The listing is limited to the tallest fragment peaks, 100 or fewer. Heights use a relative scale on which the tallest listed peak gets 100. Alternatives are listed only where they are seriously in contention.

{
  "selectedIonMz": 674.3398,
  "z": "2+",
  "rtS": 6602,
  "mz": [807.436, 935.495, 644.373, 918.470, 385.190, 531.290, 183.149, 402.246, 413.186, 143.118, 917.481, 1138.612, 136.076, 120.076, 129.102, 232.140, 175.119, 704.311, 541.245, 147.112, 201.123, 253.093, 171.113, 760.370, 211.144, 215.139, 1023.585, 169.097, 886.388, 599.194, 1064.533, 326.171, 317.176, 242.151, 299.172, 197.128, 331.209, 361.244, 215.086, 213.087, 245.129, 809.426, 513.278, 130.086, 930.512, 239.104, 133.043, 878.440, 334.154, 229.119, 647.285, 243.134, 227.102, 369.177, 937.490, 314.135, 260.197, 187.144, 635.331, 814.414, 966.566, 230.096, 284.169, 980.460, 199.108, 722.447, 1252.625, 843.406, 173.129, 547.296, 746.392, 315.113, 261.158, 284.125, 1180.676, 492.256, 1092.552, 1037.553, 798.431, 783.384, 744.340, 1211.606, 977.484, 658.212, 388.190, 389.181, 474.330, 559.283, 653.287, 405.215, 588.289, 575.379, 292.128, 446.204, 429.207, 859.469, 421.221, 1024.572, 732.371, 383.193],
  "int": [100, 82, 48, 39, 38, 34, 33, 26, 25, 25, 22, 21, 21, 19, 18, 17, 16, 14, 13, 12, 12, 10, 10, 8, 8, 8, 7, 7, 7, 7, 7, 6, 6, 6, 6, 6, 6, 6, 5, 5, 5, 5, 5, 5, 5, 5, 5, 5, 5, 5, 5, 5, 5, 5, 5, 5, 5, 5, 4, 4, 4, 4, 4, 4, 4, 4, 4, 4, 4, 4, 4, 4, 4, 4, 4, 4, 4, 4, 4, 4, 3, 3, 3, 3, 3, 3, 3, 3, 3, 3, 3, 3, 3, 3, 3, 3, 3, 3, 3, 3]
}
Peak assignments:
- y1, 175.119
- y2, 232.140
- y3, 331.209
- y4, 402.246
- y5, 531.290
- y6, 644.373
- y7, 807.436
- y8, 935.495
- b4, 413.186
- b5, 541.245
- b6, 704.311
- y5-H2O, 513.278
- y8-H2O, 917.481
- y8-NH3, 918.470
- a2, 215.086
- a4, 385.190
- internal GI-CO, 143.118
- internal GI, 171.113
- internal LE-CO, 215.139
- internal IQ, 242.151
- internal LE, 243.134
- internal QY, 292.128
- internal GIQ, 299.172
- internal IQY, 405.215
- imm(Y), 136.076
Top hit: C(+39.99)VGIQYLEAVGR, probability 70%; other, probability 30%

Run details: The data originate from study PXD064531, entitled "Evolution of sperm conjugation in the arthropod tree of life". Sample details: organism: Cuerna striata; material: spermatostyles (pooled from several males); extract: SDS-PAGE gel slice, in-gel tryptic digest; fraction: gel slice 3. Enzyme used for proteolysis: trypsin. The instrument used was Orbitrap Fusion Lumos.